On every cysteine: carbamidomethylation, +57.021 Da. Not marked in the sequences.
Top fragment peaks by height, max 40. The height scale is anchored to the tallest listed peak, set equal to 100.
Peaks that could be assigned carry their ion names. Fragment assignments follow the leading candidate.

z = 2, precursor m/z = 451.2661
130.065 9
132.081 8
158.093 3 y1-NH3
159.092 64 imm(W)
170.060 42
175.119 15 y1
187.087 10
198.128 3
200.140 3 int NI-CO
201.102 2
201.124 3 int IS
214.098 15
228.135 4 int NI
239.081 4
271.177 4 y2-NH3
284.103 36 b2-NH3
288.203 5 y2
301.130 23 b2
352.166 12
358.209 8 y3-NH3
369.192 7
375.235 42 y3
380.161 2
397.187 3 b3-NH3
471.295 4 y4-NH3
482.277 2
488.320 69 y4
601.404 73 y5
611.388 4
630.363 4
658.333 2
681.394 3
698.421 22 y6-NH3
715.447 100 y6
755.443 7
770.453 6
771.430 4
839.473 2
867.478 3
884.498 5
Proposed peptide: WNIISLR
Confidence: 99%
Lower-ranked matches: n/a
PTMs: none
Chemical formula: C42H68N12O10
Error: -0.5 ppm
Intensity explained: 75%
Cleavages seen: 6 of 6
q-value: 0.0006
From protein: UDP-glucose 4-epimerase (LOC113503711, A0A7E5WLG4)
Protein positions: 179-185
Order not shown by the fragments: none

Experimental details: The study's record names Spodoptera frugiperda and Trichoplusia ni. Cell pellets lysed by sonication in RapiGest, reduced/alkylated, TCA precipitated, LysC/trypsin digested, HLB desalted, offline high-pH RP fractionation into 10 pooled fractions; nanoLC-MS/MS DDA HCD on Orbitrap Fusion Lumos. Sample conditions: strain: High Five; material: cells; extract: tryptic peptides, high pH reversed-phase prefractionated; method: MaxQuant Andromeda peak list, HCD FTMS. enzyme=trypsin. Processing: isotope clusters collapsed and converted to charge 1; other peaks left as measured.